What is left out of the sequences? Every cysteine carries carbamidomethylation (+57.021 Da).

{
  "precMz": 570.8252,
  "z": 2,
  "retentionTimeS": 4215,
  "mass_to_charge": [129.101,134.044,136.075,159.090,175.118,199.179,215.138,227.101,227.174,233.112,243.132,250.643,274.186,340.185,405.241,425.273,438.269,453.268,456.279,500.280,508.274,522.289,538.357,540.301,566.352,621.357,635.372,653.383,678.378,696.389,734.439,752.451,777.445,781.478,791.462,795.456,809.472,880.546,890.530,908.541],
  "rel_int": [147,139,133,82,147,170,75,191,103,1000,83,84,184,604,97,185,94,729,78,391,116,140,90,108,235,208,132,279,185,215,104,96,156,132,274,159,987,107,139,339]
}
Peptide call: IPELLSVGVVD - confident, 98%
Modifications: none; Chemical formula: C52H89N11O17; Precursor error: -7.0 ppm; Bond coverage: 8 of 10; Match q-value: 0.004; From protein: Leukocyte elastase inhibitor A (Serpinb1a, Q9D154); Position in protein: 144-154; Residues whose order the peaks leave open: I1-E3
Peaks accounted for: {"y1": 134.04, "int LL-CO": 199.18, "int EL-CO": 215.14, "int PE": 227.10, "int LL": 227.17, "y2": 233.11, "int EL": 243.13, "b3": 340.19, "a4": 425.27, "b4": 453.27, "a5": 538.36, "int PELLS": 540.30, "b5": 566.35, "b6-H2O": 635.37, "b6": 653.38, "b7-H2O": 734.44, "b7": 752.45, "a8": 781.48, "b8-H2O": 791.46, "b8": 809.47, "a9": 880.55, "b9-H2O": 890.53, "b9": 908.54}

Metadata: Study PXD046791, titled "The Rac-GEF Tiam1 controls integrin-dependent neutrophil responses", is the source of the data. Sample species: Mus musculus. Proteolysis: trypsin. Spectra were acquired by HCD fragmentation; the instrument was Orbitrap Fusion Lumos.